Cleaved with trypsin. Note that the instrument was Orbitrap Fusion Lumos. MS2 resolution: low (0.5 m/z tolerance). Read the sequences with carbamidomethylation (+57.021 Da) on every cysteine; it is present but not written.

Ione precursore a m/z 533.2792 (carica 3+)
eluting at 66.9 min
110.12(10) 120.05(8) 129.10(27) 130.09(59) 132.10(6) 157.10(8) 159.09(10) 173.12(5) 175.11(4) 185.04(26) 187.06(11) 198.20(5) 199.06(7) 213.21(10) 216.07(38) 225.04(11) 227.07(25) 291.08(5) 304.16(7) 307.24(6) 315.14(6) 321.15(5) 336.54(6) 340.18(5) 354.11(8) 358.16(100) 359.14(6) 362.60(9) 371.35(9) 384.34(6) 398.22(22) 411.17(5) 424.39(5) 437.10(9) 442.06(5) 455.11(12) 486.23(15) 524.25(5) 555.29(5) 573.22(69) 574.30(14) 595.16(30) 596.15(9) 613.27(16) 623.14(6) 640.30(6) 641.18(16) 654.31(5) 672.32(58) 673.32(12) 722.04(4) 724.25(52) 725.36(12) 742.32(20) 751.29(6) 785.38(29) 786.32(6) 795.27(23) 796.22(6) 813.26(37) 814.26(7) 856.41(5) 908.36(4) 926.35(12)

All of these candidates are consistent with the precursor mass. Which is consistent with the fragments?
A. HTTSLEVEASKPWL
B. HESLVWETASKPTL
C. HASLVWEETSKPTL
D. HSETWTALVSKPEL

Answer D: HSETWTALVSKPEL.

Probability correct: 99%
Ion assignments:
132.10  y1
159.09  immonium W
225.04  b2
321.15  b5++
340.18  y3-H2O
354.11  b3
358.16  y3
359.14  y3 isotope
398.22  b7-H2O++
437.10  b4-H2O
455.11  b4
486.23  y4
555.29  y5-H2O
573.22  y5
574.30  y5 isotope
623.14  b5-H2O
641.18  b5
654.31  y6-H2O
672.32  y6
673.32  y6 isotope
724.25  b6-H2O
725.36  b6-H2O isotope
742.32  b6
785.38  y7
786.32  y7 isotope
795.27  b7-H2O
796.22  b7-H2O isotope
813.26  b7
814.26  b7 isotope
856.41  y8
908.36  b8-H2O
926.35  b8